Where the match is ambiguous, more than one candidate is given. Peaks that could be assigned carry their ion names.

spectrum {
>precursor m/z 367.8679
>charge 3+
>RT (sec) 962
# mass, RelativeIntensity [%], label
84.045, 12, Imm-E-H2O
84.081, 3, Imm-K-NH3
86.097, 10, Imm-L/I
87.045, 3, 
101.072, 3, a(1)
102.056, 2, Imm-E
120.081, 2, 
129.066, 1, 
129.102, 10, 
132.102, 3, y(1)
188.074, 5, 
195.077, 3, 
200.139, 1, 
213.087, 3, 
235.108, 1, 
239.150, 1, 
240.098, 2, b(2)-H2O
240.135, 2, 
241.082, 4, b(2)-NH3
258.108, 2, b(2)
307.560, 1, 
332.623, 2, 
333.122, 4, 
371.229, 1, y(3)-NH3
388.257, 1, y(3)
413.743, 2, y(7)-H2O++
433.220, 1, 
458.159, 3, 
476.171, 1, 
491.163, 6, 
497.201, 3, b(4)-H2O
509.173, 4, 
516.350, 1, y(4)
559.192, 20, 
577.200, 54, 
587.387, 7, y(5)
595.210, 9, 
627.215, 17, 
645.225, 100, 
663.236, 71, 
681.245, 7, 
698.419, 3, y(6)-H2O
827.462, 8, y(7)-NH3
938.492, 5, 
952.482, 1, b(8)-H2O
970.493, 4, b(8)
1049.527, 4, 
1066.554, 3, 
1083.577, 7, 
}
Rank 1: QEQEAKQKL (90%)
Mods: none; Calculated monoisotopic mass: 1100.5826 Da; Precursor error: -0.6 ppm; Matched intensity: 17%; Backbone bonds with an ion: 5 of 8; Taxon: Homo sapiens; Observed mass: 1100.582 Da; Residues whose order the peaks leave open: Q1-E2, Q3-E4, Q7-K8

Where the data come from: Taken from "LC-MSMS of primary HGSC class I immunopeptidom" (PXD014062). Organism: Homo sapiens. Experimental condition: material: ovarian tumor tissue; clinical group: high-grade serous ovarian carcinoma; extract: MHC class I immunoprecipitated peptides (W6/32). Sample preparation did not include digestion with a protease. Acquisition was done on Q Exactive HF.